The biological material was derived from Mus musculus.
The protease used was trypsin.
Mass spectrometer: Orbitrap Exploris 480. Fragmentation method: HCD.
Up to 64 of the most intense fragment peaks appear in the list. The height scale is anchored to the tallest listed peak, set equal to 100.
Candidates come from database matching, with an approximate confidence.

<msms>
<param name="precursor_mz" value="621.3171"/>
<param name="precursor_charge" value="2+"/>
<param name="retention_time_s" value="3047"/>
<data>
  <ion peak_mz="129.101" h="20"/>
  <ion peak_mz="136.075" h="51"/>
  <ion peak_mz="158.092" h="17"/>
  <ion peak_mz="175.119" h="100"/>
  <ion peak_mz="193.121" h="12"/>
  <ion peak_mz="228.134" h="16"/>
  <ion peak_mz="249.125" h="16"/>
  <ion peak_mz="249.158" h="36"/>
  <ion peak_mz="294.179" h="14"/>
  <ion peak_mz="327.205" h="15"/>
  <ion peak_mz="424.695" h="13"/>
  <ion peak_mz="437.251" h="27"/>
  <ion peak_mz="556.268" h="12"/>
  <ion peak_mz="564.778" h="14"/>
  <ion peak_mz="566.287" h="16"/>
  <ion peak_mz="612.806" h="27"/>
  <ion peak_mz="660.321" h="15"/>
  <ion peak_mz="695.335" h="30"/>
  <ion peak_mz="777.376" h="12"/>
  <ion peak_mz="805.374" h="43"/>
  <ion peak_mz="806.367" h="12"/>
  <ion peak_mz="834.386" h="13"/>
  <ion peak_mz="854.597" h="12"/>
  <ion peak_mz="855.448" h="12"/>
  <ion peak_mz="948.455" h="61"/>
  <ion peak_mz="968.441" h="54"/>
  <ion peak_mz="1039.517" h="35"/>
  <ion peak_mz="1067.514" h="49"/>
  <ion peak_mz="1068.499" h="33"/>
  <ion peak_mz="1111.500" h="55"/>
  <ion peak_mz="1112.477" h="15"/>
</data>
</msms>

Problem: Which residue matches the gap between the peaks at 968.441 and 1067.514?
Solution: The spacing comes out at 99.073. That corresponds to valine (V), residue mass 99.068.

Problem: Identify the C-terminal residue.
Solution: R (arginine).

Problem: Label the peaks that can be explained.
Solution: y1+ = 175.119, y3+ = 437.251, y4+ = 566.287, y5+ = 695.335, y8++ = 564.778, b6+ = 805.374, b7+ = 968.441, b8+ = 1067.514, y1-NH3+ = 158.092, y7-NH3+ = 948.455, y8-NH3+ = 1111.500, y8-NH3++ = 556.268, a2+ = 249.158, a8+ = 1039.517, prec-NH3++ = 612.806, Imm-Y = 136.075

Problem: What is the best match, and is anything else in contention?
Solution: IYNREEYVR (confident)

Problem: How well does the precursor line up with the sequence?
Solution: We calculate m/z 621.3173, so the error is -0.3 ppm.

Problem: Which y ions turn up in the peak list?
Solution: y1, y3, y4, y5 and y8.

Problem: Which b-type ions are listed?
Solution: b6, b7 and b8.

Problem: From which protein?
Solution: H-2 class II histocompatibility antigen, A-D beta chain (H2-Ab1, P01921), residues 58 to 66 (shared; other genes: 7).